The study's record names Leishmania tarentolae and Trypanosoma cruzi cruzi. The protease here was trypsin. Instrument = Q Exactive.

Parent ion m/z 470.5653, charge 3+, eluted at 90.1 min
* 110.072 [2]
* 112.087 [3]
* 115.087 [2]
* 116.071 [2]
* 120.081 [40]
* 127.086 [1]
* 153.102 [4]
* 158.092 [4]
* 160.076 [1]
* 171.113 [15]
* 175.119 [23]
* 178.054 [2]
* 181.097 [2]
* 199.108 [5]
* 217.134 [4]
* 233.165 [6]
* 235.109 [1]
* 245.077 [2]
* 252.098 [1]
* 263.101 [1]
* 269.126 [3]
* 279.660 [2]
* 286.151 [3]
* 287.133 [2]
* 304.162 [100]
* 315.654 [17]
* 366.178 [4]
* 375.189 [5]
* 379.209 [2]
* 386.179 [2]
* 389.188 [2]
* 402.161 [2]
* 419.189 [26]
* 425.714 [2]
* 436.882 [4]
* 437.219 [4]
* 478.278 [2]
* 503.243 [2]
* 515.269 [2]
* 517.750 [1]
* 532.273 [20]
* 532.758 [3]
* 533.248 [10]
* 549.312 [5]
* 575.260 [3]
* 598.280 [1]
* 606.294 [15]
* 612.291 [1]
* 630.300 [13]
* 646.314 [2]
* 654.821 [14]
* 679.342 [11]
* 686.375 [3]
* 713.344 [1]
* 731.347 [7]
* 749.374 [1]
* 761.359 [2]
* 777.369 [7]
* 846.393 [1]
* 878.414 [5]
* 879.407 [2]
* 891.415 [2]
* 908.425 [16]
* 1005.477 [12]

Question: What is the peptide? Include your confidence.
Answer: TPFRNDFLDER [confident, 99%]

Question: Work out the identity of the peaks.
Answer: 112.087 is immonium R-NH3 | 120.081 is immonium F | 158.092 is y1-NH3+ | 171.113 is a2+ | 175.119 is y1+ | 181.097 is b2-H2O+ | 199.108 is b2+ | 235.109 is internal DF-CO | 245.077 is internal DE | 263.101 is internal DF | 286.151 is y2-H2O+ | 287.133 is y2-NH3+ | 304.162 is y2+ | 366.178 is b6++ | 386.179 is internal RND | 402.161 is y3-NH3+ | 419.189 is y3+ | 436.882 is y10+++ | 437.219 is y10+++ M+1 | 515.269 is internal PFRN | 532.273 is y4+ | 532.758 is y8++ | 533.248 is internal FRND | 606.294 is y9++ | 630.300 is internal PFRND | 646.314 is y10-NH3++ | 654.821 is y10++ | 679.342 is y5+ | 713.344 is b6-H2O+ | 731.347 is b6+ | 777.369 is internal PFRNDF | 878.414 is b7+